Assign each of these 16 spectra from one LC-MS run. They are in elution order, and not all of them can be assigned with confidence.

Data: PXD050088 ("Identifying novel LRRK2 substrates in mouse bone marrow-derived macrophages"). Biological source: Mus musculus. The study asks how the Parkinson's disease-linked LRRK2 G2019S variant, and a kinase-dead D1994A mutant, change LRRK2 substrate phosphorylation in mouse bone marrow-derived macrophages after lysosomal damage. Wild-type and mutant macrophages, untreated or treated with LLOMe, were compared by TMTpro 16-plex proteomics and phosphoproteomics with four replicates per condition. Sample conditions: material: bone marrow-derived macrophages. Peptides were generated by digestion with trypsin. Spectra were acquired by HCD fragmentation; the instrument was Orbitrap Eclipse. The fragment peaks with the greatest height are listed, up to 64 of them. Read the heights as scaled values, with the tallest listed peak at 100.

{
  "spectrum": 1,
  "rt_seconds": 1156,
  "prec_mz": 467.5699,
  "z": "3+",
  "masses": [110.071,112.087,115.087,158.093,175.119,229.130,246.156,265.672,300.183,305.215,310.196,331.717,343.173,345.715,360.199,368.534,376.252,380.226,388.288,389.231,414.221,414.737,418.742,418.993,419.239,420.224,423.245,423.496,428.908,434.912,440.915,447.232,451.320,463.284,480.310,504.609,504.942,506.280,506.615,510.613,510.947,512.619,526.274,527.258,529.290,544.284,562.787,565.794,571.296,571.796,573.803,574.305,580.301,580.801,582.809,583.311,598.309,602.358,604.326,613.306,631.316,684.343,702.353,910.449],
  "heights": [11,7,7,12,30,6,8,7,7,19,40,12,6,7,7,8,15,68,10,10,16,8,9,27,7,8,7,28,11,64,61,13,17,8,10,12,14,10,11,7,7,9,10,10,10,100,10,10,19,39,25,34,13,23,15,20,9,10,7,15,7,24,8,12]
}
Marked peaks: 175.12 is y(1) +R, 246.16 is y(2) +A, 360.20 is y(3) +N, 447.23 is y(4) +S, 544.28 is y(5) +P, 376.25 is b(1) +(+304.21)-A, 463.28 is b(2) +S, 310.20 is b(3)++ +R, 345.72 is b(4)++ +A, 158.09 is y(1)-NH3, 229.13 is y(2)-NH3, 343.17 is y(3)-NH3, 526.27 is y(5)-H2O, 527.26 is y(5)-NH3, 613.31 is y(6)-H3PO4, 684.34 is y(7)-H3PO4, 602.36 is b(3)-NH3, 380.23 is b(5)-H3PO4++, 529.29 is b(8)-H3PO4++, 434.91 is p-H3PO4+++, 112.09 is immonium R-NH3, 305.22 is tag ion
Best candidate: (+304.21)-ASRAS(+79.97)PSNAR
How sure: 0.99
Intensity explained: 45%

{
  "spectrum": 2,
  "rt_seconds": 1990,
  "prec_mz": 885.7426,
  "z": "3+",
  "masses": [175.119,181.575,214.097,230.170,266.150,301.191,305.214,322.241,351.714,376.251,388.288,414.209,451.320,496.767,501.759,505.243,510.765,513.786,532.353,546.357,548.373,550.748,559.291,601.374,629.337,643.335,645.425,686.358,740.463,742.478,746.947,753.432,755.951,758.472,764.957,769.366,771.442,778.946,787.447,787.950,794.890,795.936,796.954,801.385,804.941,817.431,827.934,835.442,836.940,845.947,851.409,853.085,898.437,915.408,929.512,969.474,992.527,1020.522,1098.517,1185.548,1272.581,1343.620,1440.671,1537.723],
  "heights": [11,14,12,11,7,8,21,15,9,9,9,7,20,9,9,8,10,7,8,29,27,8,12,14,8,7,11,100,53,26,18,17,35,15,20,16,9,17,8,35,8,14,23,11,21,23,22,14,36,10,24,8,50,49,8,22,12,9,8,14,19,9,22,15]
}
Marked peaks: 175.12 is y(1) +R, 629.34 is y(6), 686.36 is y(7) +G, 801.39 is y(8) +D, 898.44 is y(9) +P, 969.47 is y(10) +A, 1098.52 is y(11) +E, 1185.55 is y(12) +S, 1272.58 is y(13) +S, 1343.62 is y(14) +A, 1440.67 is y(15) +P, 1537.72 is y(16) +P, 769.37 is y(16)++, 532.35 is b(2) +(+304.21)-RA, 414.21 is y(4)-NH3, 601.37 is b(3)-H3PO4, 301.19 is b(3)-H3PO4++, 351.71 is b(4)-H3PO4++, 1020.52 is b(7)-H3PO4, 510.77 is b(7)-H3PO4++, 550.75 is b(7)-H2O++, 559.29 is b(8)-H3PO4++, 643.34 is b(10)-H3PO4++, 794.89 is b(13)-H3PO4++, 853.09 is p-H3PO4+++, 266.15 is internal PPA, 305.21 is tag ion
Best candidate: (+304.21)-RAS(+79.97)TASC(+57.02)PPASSEAPDGPTNAAR
How sure: 0.95
Intensity explained: 39%

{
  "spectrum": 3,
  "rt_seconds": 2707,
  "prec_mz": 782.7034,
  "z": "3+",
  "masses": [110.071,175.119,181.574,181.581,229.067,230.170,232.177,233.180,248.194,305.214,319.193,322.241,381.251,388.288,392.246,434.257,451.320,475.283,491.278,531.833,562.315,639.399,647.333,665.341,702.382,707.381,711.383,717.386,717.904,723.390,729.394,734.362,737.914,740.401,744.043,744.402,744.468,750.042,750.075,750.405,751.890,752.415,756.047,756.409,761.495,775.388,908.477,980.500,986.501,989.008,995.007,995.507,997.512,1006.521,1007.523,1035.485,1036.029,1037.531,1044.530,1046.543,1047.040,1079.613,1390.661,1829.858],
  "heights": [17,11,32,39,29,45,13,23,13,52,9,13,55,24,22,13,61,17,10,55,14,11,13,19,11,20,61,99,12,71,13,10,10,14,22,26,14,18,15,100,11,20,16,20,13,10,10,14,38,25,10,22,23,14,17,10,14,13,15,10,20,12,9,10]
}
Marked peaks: 451.32 is y(1) +K(+304.21), 761.50 is y(4) +PGR, 381.25 is y(4)++, 1079.61 is y(8), 717.90 is y(11)++ +QNL, 392.25 is b(1) +(+304.21)-S, 744.47 is y(4)-NH3, 752.42 is y(12)-H3PO4++, 475.28 is b(2)-H3PO4, 647.33 is b(4)-H3PO4, 750.04 is p-H3PO4+++, 305.21 is tag ion
Best candidate: (+304.21)-ST(+79.97)GDS(+79.97)QNLGSSSPGRK(+304.21)
How sure: 0.50
Also possible: (+304.21)-STGDS(+79.97)QNLGSSS(+79.97)PGRK(+304.21) - 0.10; (+304.21)-STGDSQNLGSS(+79.97)S(+79.97)PGRK(+304.21) - 0.10; (+304.21)-ST(+79.97)GDSQNLGSSS(+79.97)PGRK(+304.21) - 0.05
The fragments leave the site open.

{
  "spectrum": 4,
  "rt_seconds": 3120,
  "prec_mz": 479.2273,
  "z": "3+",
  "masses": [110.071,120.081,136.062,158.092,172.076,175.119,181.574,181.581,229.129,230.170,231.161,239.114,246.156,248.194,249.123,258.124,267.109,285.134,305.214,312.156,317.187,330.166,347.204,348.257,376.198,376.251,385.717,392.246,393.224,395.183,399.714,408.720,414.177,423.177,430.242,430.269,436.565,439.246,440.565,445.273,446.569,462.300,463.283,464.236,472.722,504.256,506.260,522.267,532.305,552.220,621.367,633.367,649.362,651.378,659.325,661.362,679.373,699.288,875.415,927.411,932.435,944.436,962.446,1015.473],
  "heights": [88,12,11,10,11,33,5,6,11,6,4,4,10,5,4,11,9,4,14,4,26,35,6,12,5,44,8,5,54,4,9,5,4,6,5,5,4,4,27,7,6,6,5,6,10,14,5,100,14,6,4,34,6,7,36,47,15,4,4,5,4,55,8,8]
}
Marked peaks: 175.12 is y(1) +R, 246.16 is y(2) +A, 393.22 is y(3) +F, 522.27 is y(4) +E, 659.33 is y(5) +H, 330.17 is y(5)++, 376.25 is b(1) +(+304.21)-A, 463.28 is b(2) +S, 158.09 is y(1)-NH3, 229.13 is y(2)-NH3, 376.20 is y(3)-NH3, 504.26 is y(4)-H2O, 875.42 is y(7)-H3PO4, 962.45 is y(8)-H3PO4, 445.27 is b(2)-H2O, 532.31 is b(3)-H3PO4, 679.37 is b(4)-H3PO4, 408.72 is b(5)-H3PO4++, 348.26 is a(1), 446.57 is p-H3PO4+++, 239.11 is internal HE-CO, 267.11 is internal HE, 285.13 is internal FH, 414.18 is internal FHE, 110.07 is immonium H, 120.08 is immonium F, 305.21 is tag ion
Best candidate: (+304.21)-ASS(+79.97)FHEFAR
How sure: 0.98
Intensity explained: 59%

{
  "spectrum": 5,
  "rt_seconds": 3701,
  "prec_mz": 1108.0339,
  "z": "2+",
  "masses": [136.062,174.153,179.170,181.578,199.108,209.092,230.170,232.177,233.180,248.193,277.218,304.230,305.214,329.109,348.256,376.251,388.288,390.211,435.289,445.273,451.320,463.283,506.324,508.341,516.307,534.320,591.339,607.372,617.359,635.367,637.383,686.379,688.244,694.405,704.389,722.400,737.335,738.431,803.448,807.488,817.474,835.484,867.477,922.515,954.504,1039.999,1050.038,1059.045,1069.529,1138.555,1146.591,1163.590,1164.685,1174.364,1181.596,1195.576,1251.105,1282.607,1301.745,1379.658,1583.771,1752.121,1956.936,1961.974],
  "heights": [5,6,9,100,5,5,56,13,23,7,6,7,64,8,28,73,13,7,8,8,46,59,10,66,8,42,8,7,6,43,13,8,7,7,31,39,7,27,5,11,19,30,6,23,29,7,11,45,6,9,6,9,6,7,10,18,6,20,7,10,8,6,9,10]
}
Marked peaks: 451.32 is y(1) +K(+304.21), 508.34 is y(2) +G, 637.38 is y(3) +E, 738.43 is y(4) +T, 867.48 is y(5) +E, 954.50 is y(6) +S, 1069.53 is y(7) +D, 376.25 is b(1) +(+304.21)-A, 463.28 is b(2) +S, 534.32 is b(3) +A, 635.37 is b(4) +T, 722.40 is b(5) +S, 835.48 is b(6) +L, 922.52 is b(7) +S, 1138.56 is y(8)-H3PO4, 1195.58 is y(9)-H3PO4, 1282.61 is y(10)-H3PO4, 1583.77 is y(13)-H3PO4, 445.27 is b(2)-H2O, 516.31 is b(3)-H2O, 617.36 is b(4)-H2O, 704.39 is b(5)-H2O, 817.47 is b(6)-H2O, 1163.59 is b(10)-H3PO4, 1379.66 is b(12)-H3PO4, 348.26 is a(1), 435.29 is a(2), 506.32 is a(3), 607.37 is a(4), 694.41 is a(5), 807.49 is a(6), 1059.05 is p-H3PO4++, 305.21 is tag ion
Best candidate: (+304.21)-ASATSLSGS(+79.97)DSETEGK(+304.21)
How sure: 0.98
Intensity explained: 68%

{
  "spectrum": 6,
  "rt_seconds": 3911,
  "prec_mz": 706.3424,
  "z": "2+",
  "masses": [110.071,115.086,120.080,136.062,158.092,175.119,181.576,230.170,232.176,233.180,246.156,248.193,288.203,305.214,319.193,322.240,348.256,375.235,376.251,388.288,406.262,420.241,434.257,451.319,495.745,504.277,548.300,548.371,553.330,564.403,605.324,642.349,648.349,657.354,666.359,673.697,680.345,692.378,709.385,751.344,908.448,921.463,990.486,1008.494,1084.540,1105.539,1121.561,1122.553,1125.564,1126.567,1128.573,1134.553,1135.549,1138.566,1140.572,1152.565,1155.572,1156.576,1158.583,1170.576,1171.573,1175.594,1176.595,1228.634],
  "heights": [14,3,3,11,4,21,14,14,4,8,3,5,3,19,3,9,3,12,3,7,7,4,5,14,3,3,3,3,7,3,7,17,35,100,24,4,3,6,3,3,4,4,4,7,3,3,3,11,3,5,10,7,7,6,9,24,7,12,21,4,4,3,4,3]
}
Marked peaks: 175.12 is y(1) +R, 288.20 is y(2) +L, 375.24 is y(3) +S, 504.28 is y(4) +E, 605.32 is y(5) +T, 406.26 is b(1) +(+304.21)-T, 553.33 is b(2) +F, 158.09 is y(1)-NH3, 908.45 is y(8)-H3PO4, 709.39 is b(4)-H3PO4, 657.35 is p-H3PO4++, 120.08 is immonium F, 305.21 is tag ion
Best candidate: (+304.21)-TFSS(+79.97)TESLR
How sure: 0.65
Also possible: (+304.21)-TFS(+79.97)STESLR - 0.35
The fragments leave the site open.

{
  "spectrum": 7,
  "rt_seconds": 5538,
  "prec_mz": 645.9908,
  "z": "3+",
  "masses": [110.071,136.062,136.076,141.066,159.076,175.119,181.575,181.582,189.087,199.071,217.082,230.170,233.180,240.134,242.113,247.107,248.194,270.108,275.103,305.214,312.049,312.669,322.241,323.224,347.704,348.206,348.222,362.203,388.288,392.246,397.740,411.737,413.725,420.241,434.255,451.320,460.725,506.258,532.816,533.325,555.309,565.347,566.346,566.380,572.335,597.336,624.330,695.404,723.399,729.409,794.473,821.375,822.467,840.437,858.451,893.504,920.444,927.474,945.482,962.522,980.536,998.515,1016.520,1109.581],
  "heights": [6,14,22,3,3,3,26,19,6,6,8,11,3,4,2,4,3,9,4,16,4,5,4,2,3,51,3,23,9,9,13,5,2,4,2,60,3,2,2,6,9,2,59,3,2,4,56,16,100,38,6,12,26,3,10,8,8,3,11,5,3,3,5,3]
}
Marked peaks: 451.32 is y(1) +K(+304.21), 566.35 is y(2) +D, 729.41 is y(3) +Y, 858.45 is y(4) +E, 945.48 is y(5) +S, 1016.52 is y(6) +A, 392.25 is b(1) +(+304.21)-S, 555.31 is b(2) +Y, 821.38 is b(4) +S(+79.97)V, 920.44 is b(5) +V, 840.44 is y(4)-H2O, 927.47 is y(5)-H2O, 998.52 is y(6)-H2O, 624.33 is b(3)-H3PO4, 723.40 is b(4)-H3PO4, 822.47 is b(5)-H3PO4, 893.50 is b(6)-H3PO4, 980.54 is b(7)-H3PO4, 1109.58 is b(8)-H3PO4, 141.07 is internal AS-H2O, 159.08 is internal AS, 189.09 is internal SE-CO, 199.07 is internal SE-H2O, 217.08 is internal SE, 136.08 is immonium Y, 305.21 is tag ion
Best candidate: (+304.21)-SYS(+79.97)VVASEYDK(+304.21)
How sure: 0.99
Intensity explained: 63%

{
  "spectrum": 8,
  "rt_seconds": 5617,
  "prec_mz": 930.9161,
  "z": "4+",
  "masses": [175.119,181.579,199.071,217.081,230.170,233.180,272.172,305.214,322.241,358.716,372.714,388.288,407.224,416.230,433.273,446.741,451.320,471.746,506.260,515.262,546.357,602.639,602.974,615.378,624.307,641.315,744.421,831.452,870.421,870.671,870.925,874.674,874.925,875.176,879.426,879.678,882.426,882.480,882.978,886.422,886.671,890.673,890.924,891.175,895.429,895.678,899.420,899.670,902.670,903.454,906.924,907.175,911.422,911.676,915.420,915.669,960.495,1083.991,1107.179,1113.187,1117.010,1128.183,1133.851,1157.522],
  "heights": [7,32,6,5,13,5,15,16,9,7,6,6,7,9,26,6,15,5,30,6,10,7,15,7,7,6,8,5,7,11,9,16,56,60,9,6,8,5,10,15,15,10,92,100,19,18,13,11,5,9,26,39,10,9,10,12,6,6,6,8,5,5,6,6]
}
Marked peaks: 175.12 is y(1) +R, 272.17 is y(2) +P, 870.93 is y(14)++, 433.27 is b(1) +(+304.21)-Q, 546.36 is b(2) +L, 615.38 is b(3)-H3PO4, 744.42 is b(4)-H3PO4, 831.45 is b(5)-H3PO4, 911.42 is b(5)-H2O, 960.50 is b(6)-H3PO4, 305.21 is tag ion
Best candidate: (+304.21)-QLS(+79.97)ESESSLEM(+15.99)DDERYFNEM(+15.99)SAQGLRPR
How sure: 0.85
Intensity explained: 13%

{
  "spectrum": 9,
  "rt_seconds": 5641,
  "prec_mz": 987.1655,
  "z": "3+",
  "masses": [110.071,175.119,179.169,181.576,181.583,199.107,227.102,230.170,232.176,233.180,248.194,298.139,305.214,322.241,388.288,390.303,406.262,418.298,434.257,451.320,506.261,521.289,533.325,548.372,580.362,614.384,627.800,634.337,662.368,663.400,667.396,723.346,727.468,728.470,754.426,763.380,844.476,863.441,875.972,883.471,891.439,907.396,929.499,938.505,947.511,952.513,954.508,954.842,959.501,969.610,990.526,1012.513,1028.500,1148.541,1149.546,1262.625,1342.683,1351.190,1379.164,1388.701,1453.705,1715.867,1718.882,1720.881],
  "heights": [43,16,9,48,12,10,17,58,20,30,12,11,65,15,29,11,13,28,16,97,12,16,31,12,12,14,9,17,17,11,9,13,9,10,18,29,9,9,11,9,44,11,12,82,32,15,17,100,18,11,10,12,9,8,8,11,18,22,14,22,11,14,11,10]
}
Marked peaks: 451.32 is y(1) +K(+304.21), 580.36 is y(2) +E, 667.40 is y(3) +S, 754.43 is y(4) +S, 883.47 is y(5) +E, 1012.51 is y(6) +E, 418.30 is b(1) +(+304.21)-I, 533.33 is b(2) +D, 662.37 is b(3) +E, 844.48 is b(5)-H3PO4, 959.50 is b(6)-H3PO4, 875.97 is b(10)-H3PO4++, 390.30 is a(1), 954.51 is p-H3PO4+++, 663.40 is internal K(+304.21)ET, 305.21 is tag ion
Best candidate: (+304.21)-IDEIS(+79.97)DK(+304.21)ETEVEESSEK(+304.21)
How sure: 0.95
Also possible: (+304.21)-IDEISDK(+304.21)ET(+79.97)EVEESSEK(+304.21) - 0.05
The fragments leave the site open.
Intensity explained: 28%

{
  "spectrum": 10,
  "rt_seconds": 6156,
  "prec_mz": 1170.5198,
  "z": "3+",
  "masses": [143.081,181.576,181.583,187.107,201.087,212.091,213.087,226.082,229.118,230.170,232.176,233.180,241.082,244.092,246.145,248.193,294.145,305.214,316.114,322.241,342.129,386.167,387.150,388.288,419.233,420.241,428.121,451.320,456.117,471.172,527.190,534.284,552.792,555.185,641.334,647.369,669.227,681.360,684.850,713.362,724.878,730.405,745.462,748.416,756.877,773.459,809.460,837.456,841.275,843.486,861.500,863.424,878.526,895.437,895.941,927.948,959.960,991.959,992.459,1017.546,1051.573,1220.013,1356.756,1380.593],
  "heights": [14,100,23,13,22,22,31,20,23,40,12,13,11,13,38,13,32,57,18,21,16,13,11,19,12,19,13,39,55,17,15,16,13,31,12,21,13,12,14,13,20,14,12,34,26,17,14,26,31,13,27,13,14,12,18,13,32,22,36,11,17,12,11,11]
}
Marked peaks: 246.15 is y(2) +NI, 837.46 is b(5), 419.23 is b(5)++, 641.33 is b(9)++, 684.85 is b(10)++ +S, 713.36 is b(11)++ +G, 756.88 is b(12)++ +S, 991.96 is b(16)++, 229.12 is y(2)-NH3, 748.42 is b(4)-H2O, 773.46 is b(5)-CH4SO, 1017.55 is b(7)-CH4SO, 809.46 is a(5), 305.21 is tag ion, 992.46 is b(16)++ M+1
Best candidate: (+304.21)-RTM(+15.99)GAPM(+15.99)SLSGSPDEEPDY(+79.97)VNGDVAAAENI
How sure: 0.60

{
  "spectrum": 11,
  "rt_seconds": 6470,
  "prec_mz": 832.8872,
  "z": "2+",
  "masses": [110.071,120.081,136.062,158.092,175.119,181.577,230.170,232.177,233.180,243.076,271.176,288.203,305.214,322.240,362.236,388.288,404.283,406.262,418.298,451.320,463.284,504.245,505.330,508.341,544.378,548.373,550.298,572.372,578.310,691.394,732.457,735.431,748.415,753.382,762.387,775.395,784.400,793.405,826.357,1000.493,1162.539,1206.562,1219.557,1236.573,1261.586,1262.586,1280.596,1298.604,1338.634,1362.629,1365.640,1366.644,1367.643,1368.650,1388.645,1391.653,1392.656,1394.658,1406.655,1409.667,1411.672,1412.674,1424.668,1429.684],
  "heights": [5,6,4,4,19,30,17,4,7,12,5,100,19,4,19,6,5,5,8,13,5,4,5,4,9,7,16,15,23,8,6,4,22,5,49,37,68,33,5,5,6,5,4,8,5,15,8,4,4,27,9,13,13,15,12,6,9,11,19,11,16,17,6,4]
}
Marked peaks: 175.12 is y(1) +R, 288.20 is y(2) +L, 550.30 is y(4) +FD, 362.24 is b(1) +(+304.21)-G, 572.37 is b(3) +PL, 753.38 is b(4) +T(+79.97), 158.09 is y(1)-NH3, 271.18 is y(2)-NH3, 544.38 is a(3), 120.08 is immonium F, 305.21 is tag ion
Best candidate: (+304.21)-GPLT(+79.97)SC(+57.02)DFDLR
How sure: 0.65
Also possible: (+304.21)-GPLTS(+79.97)C(+57.02)DFDLR - 0.35
The fragments leave the site open.

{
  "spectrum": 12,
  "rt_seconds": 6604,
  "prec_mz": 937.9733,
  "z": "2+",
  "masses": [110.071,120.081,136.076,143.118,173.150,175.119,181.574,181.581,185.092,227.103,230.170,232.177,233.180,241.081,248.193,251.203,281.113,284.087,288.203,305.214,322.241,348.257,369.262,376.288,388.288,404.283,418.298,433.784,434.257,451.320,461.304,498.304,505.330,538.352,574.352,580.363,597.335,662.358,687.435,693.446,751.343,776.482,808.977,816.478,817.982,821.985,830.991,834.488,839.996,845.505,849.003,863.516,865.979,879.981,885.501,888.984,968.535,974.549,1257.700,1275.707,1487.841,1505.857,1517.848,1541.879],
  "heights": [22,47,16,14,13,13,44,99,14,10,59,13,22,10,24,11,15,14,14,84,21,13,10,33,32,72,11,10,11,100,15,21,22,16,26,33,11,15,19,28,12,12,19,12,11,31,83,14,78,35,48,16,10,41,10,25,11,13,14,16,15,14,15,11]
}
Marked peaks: 451.32 is y(1) +K(+304.21), 580.36 is y(2) +E, 693.45 is y(3) +L, 404.28 is b(1) +(+304.21)-V, 505.33 is b(2) +T, 776.48 is y(4)-H3PO4, 863.52 is y(5)-H3PO4, 574.35 is b(3)-H3PO4, 687.44 is b(4)-H3PO4, 816.48 is b(5)-H3PO4, 376.29 is a(1), 888.98 is p-H3PO4++, 305.21 is tag ion
Best candidate: (+304.21)-VTS(+79.97)LEST(+79.97)LEK(+304.21)
How sure: 0.75
Also possible: (+304.21)-VTS(+79.97)LES(+79.97)TLEK(+304.21) - 0.20
The fragments leave the site open.

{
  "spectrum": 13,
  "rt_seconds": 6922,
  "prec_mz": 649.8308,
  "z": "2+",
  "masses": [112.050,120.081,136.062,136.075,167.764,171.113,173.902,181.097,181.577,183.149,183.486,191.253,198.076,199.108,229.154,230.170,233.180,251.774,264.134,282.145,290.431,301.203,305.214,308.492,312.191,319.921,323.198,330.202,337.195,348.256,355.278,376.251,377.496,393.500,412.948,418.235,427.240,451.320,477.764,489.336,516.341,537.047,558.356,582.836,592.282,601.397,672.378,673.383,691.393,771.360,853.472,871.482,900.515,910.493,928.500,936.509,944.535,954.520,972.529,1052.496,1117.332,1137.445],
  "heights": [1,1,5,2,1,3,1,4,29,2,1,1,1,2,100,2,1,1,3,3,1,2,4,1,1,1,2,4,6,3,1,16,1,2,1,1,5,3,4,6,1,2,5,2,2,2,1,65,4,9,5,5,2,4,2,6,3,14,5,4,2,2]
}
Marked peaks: 229.15 is y(2) +PL, 330.20 is y(3) +T, 376.25 is b(1) +(+304.21)-A, 489.34 is b(2) +L, 771.36 is b(4) +S(+79.97)D, 312.19 is y(3)-H2O, 558.36 is b(3)-H3PO4, 673.38 is b(4)-H3PO4, 871.48 is b(6)-H3PO4, 972.53 is b(7)-H3PO4, 1052.50 is b(7)-H2O, 348.26 is a(1), 171.11 is internal PT-CO, 181.10 is internal PT-H2O, 199.11 is internal PT, 305.21 is tag ion
Best candidate: (+304.21)-ALS(+79.97)DPTTPL
How sure: 0.99
Intensity explained: 62%

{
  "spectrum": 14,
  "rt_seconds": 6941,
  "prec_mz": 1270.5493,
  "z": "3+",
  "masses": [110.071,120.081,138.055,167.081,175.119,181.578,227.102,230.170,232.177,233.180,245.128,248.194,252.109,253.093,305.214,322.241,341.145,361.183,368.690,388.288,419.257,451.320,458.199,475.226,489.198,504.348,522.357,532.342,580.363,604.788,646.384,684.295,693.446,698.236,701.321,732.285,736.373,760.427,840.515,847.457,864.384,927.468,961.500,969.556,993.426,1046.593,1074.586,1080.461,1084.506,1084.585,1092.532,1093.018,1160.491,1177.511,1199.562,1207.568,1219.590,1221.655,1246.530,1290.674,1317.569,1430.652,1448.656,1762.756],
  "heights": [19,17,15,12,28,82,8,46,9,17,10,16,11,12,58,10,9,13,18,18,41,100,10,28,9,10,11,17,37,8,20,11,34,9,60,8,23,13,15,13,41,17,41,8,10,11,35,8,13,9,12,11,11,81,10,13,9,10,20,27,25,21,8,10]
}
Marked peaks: 175.12 is y(1) +R, 361.18 is y(3) +GE, 475.23 is y(4) +N, 701.32 is y(6) +PE, 864.38 is y(7) +Y, 993.43 is y(8) +E, 1080.46 is y(9) +S, 1177.51 is y(10) +P, 419.26 is b(1) +(+304.21)-N, 532.34 is b(2) +L, 646.38 is b(3) +N, 760.43 is b(4) +N, 847.46 is b(5) +S, 961.50 is b(6) +N, 1074.59 is b(7) +L, 1221.66 is b(8) +F, 458.20 is y(4)-NH3, 684.30 is y(6)-NH3, 1160.49 is y(10)-NH3, 1246.53 is y(11)-H3PO4, 1317.57 is y(12)-H3PO4, 1430.65 is y(13)-H3PO4, 1290.67 is b(9)-H3PO4, 504.35 is a(2), 1046.59 is a(7), 227.10 is internal PE, 252.11 is internal NH, 253.09 is internal HD, 341.15 is internal PEN, 110.07 is immonium H, 120.08 is immonium F, 305.21 is tag ion
Best candidate: (+304.21)-NLNNSNLFS(+79.97)PVNHDSEDLAS(+79.97)PSEYPENGER
How sure: 0.80
Also possible: (+304.21)-NLNNSNLFSPVNHDS(+79.97)EDLAS(+79.97)PSEYPENGER - 0.20
The fragments leave the site open.

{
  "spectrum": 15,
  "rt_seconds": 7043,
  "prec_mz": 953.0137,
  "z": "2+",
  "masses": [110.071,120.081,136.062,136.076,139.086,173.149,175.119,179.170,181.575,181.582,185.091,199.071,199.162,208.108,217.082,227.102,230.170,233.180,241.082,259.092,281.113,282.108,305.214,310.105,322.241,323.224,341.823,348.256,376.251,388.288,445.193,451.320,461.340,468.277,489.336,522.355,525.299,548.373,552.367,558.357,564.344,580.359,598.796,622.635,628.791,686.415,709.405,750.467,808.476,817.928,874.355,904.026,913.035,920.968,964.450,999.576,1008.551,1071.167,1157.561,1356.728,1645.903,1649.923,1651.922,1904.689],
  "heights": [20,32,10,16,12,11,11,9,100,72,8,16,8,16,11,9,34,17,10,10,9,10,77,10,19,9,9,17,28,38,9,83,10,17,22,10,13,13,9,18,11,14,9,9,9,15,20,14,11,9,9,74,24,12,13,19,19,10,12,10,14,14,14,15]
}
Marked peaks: 451.32 is y(1) +K(+304.21), 580.36 is y(2) +E, 709.41 is y(3) +E, 808.48 is y(4) +V, 1008.55 is y(6) +AE, 376.25 is b(1) +(+304.21)-A, 489.34 is b(2) +L, 558.36 is b(3)-H3PO4, 686.42 is b(4)-H3PO4, 999.58 is b(7)-H3PO4, 1356.73 is b(10)-H3PO4, 348.26 is a(1), 461.34 is a(2), 904.03 is p-H3PO4++, 305.21 is tag ion
Best candidate: (+304.21)-ALS(+79.97)QLAEVEEK(+304.21)
How sure: 0.99
Intensity explained: 35%

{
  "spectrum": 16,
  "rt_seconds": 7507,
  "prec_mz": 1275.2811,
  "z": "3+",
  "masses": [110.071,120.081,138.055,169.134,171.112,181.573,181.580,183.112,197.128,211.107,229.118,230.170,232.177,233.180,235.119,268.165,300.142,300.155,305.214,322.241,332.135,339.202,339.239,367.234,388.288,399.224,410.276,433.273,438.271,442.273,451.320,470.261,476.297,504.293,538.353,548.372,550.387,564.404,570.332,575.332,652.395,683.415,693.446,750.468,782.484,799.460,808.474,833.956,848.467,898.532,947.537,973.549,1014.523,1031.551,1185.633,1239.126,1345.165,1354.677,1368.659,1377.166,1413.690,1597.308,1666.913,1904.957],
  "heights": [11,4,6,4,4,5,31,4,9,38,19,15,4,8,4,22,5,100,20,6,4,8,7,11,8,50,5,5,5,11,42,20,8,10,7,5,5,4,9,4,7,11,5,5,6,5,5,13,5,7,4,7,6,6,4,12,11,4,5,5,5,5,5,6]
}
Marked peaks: 451.32 is y(1) +K(+304.21), 538.35 is y(2) +S, 652.40 is y(3) +N, 799.46 is y(4) +F, 898.53 is y(5) +V, 1666.91 is y(12), 833.96 is y(12)++, 229.12 is b(2) +(+42.01)-SV, 300.16 is b(3) +A, 399.22 is b(4) +V, 470.26 is b(5) +A, 973.55 is b(10), 1185.63 is b(12) +PD, 1377.17 is y(22)-H3PO4++, 211.11 is b(2)-H2O, 169.13 is internal PV-CO, 171.11 is internal VA, 197.13 is internal PV, 235.12 is internal HP, 268.17 is internal VAP, 339.20 is internal AVAP, 367.23 is internal VAPV, 504.29 is internal PVAVH, 110.07 is immonium H, 120.08 is immonium F, 305.21 is tag ion
Best candidate: (+42.01)-SVAVAPVAVHPDS(+79.97)M(+15.99)LSEAEEPREVATDVFNSK(+304.21)
How sure: 0.45
Also possible: (+42.01)-SVAVAPVAVHPDSM(+15.99)LS(+79.97)EAEEPREVATDVFNSK(+304.21) - 0.40
The fragments leave the site open.